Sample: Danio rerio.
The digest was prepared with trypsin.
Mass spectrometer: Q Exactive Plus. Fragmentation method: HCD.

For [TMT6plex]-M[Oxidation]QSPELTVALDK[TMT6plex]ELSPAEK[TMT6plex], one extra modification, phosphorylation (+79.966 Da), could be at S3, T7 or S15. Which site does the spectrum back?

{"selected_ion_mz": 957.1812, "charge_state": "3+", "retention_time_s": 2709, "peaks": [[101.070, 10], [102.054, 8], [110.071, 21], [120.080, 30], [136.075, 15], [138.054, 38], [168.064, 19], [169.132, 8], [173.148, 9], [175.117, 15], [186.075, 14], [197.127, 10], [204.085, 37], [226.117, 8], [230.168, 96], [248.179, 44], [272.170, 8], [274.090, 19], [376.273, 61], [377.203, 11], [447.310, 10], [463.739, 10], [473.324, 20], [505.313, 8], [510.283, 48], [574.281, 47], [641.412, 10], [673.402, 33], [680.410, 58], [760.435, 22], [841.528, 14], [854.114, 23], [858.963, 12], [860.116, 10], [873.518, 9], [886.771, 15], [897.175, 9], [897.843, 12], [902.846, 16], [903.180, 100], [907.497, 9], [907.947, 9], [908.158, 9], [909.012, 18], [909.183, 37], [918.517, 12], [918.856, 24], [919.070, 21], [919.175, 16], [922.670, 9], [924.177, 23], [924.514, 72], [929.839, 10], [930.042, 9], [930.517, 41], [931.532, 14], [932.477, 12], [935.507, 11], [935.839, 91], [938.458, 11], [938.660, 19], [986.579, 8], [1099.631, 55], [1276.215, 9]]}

Modification site S3, peptide [TMT6plex]-M[Oxidation]QS[Phospho]PELTVALDK[TMT6plex]ELSPAEK[TMT6plex]. Checked against y13^2 at 930.042, y14^2 at 986.579 and y16^2 at 1099.631: S3 fits, no fit for T7. Agreement with y8^2 at 680.410, y5 at 760.435 and y16^2 at 1099.631 is found for S3 but not for S15.

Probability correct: 99%
Identified fragments:
101.070 immonium Q
102.054 immonium E
230.168 cleaved tag
376.273 y1
377.203 b1
505.313 y2
574.281 b3-H3PO4
673.402 y4
680.410 y8^2
760.435 y5
873.518 y6
924.514 parent-H3PO4^3
930.042 y13^2
935.839 parent-CH4SO^3
986.579 y14^2
1099.631 y16^2